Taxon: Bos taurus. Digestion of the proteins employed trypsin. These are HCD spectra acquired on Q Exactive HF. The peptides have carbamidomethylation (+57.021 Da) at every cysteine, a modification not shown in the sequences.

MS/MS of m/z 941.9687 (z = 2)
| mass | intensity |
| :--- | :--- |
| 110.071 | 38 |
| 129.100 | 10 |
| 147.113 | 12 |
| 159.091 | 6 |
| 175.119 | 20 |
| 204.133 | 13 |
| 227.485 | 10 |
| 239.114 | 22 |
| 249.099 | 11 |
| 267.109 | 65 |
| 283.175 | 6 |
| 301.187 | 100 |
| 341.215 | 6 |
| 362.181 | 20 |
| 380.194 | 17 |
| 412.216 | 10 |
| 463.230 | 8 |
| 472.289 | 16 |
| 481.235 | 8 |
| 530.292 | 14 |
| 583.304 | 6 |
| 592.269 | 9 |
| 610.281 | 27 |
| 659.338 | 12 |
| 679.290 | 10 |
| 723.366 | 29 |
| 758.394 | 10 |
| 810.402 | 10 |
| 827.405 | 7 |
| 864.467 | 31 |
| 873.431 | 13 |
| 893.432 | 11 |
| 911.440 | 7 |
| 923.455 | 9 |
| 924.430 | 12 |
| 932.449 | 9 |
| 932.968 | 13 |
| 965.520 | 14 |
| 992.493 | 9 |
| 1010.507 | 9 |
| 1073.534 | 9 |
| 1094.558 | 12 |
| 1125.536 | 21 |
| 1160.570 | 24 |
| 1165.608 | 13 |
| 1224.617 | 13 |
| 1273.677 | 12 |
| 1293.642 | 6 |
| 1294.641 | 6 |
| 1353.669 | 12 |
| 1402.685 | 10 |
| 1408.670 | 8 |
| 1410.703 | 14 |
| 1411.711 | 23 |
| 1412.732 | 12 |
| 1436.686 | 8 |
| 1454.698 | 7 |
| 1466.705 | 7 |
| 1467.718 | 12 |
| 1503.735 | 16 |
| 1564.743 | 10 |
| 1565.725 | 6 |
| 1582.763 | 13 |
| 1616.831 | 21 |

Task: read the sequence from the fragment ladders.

Precursor m/z 941.9687, charge 2+, neutral mass 1881.923 Da.

From a start of water plus a proton (19.018), the y ions read from the C-terminal end:
y1 147.113: +128.095 = K
y2 204.133: +57.020 = G
y3 301.187: +97.054 = P
y5 530.292: +229.105 = perhaps Q + T (order unknown)
y6 659.338: +129.046 = E
y7 758.394: +99.056 = V
y8 873.431: +115.037 = D
y10 1073.534: +200.103 = perhaps L/I + S, or T + V (order unknown)
y11 1160.570: +87.036 = S
y13 1402.685: +242.115 = perhaps E + L/I, or N + Q (order unknown)
y14 1503.735: +101.050 = T
y15 1616.831: +113.096 = L/I
Mass difference, last y ion to MH+: 266.10 = perhaps E + H (order unknown)

b ladder from the N-terminus, baseline proton = 1.007:
b2 267.109: +266.102 = perhaps E + H (order unknown)
b3 380.194: +113.085 = L/I
b4 481.235: +101.041 = T
b5 610.281: +129.046 = E
b6 723.366: +113.085 = L/I
b7 810.402: +87.036 = S
b8 911.440: +101.038 = T
b9 1010.507: +99.067 = V
b10 1125.536: +115.029 = D
b11 1224.617: +99.081 = V
b12 1353.669: +129.052 = E
b13 1454.698: +101.029 = T
b14 1582.763: +128.065 = Q
Whole peptide (MH+, less water) minus the last b ion: 282.16 = a gap of unknown composition

Partial sequence: [266.102 Da]LTELSTVDVETQPGK. L is written for L/I.

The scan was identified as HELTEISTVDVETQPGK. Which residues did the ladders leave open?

266.102 Da is HE, whose residues add up to 266.102.
Total: 1881.932 Da calculated, 1881.923 Da from the precursor.

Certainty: near certain
What each peak is: imm H at 110.071 | y1-H2O+ at 129.100 | y1+ at 147.113 | y2+ at 204.133 | a2+ at 239.114 | b2-H2O+ at 249.099 | b2+ at 267.109 | y3-H2O+ at 283.175 | y3+ at 301.187 | b3-H2O+ at 362.181 | b3+ at 380.194 | y4-NH3+ at 412.216 | b4-H2O+ at 463.230 | b4+ at 481.235 | y5+ at 530.292 | b5-H2O+ at 592.269 | b5+ at 610.281 | y6+ at 659.338 | b6+ at 723.366 | y7+ at 758.394 | b7+ at 810.402 | y8+ at 873.431 | b8-H2O+ at 893.432 | b8+ at 911.440 | prec-H2O++ at 932.968 | b9-H2O+ at 992.493 | b9+ at 1010.507 | y10+ at 1073.534 | b10+ at 1125.536 | y11+ at 1160.570 | b11+ at 1224.617 | y12+ at 1273.677 | b12+ at 1353.669 | y13+ at 1402.685 | b13-H2O+ at 1436.686 | b13+ at 1454.698 | y14+ at 1503.735 | b14-H2O+ at 1564.743 | b14-NH3+ at 1565.725 | b14+ at 1582.763 | y15+ at 1616.831